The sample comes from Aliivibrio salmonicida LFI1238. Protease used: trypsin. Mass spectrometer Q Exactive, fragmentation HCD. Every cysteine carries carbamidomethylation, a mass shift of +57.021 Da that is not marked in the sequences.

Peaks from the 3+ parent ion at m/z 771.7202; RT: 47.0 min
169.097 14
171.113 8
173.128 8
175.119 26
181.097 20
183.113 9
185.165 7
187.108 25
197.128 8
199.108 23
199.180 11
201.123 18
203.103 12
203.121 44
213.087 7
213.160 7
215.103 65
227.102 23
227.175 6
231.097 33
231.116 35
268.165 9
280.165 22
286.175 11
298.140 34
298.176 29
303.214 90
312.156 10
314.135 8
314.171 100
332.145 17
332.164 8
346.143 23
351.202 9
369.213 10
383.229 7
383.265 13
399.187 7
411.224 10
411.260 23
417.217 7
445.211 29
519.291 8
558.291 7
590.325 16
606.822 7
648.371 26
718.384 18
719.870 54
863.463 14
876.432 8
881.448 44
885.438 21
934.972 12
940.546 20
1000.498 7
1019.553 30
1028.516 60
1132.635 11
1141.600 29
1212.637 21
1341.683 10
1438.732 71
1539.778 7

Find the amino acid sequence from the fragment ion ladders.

For the precursor at m/z 771.7202 in charge state 3+, the neutral mass is 2312.139 Da.

Reading from the C-terminal end, the y series starts at water plus a proton (19.018):
y1 175.119: +156.101 = R
y2 303.214: +128.095 = K
y4 519.291: +216.077 = a gap consistent with D + T, or E + S
y5 590.325: +71.034 = A
y6 718.384: +128.059 = Q
y7 881.448: +163.064 = Y
y8 1028.516: +147.068 = F
y9 1141.600: +113.084 = L/I
y10 1212.637: +71.037 = A
y11 1341.683: +129.046 = E
y12 1438.732: +97.049 = P
y13 1539.778: +101.046 = T
What remains between the final y ion and the whole peptide (MH+)? 773.37 = an unread stretch

Start at 1.007 (a proton) and follow the b series from the N-terminus:
b2 215.103: +214.096 = a gap consistent with D + V
b3 314.171: +99.068 = V
b4 445.211: +131.040 = M

The complement of y 1539.778 lies 329.16 from b 445.211: an unread stretch

From these steps alone: <gap 214.096>VM<gap 329.16>TPEALFYQA<gap 216.077>KR. I and L are not distinguished.

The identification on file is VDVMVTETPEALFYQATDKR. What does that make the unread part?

214.096 = VD (calculated 214.095)
329.16 = VTE (calculated 329.159)
216.077 = TD (calculated 216.075)
The whole peptide comes to 2312.136 Da, against 2312.139 measured.

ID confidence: 99%
Assigned peaks: internal-TP-CO = 171.113, internal-VT-CO = 173.128, y1 = 175.119, internal-TP-H2O = 181.097, internal-VT-H2O = 183.113, a2 = 187.108, internal-TP = 199.108, internal-VT = 201.123, internal-TE-CO = 203.103, internal-VM-CO = 203.121, internal-TE-H2O = 213.087, b2 = 215.103, internal-PE = 227.102, internal-TE = 231.097, internal-VM = 231.116, a3 = 286.175, internal-PEA = 298.140, y2 = 303.214, internal-TET-H2O = 314.135, b3 = 314.171, internal-TET = 332.145, internal-MVT = 332.164, internal-DVM = 346.143, internal-TPEA = 399.187, internal-PEAL = 411.224, a4 = 417.217, b4 = 445.211, y4 = 519.291, internal-PEALF = 558.291, y5 = 590.325, y10²⁺ = 606.822, y6 = 718.384, y12²⁺ = 719.870, y15-H2O²⁺ = 876.432, y7 = 881.448, y15²⁺ = 885.438, y16²⁺ = 934.972, y17²⁺ = 1000.498, y8 = 1028.516, y9 = 1141.600, y10 = 1212.637, y11 = 1341.683, y12 = 1438.732, y13 = 1539.778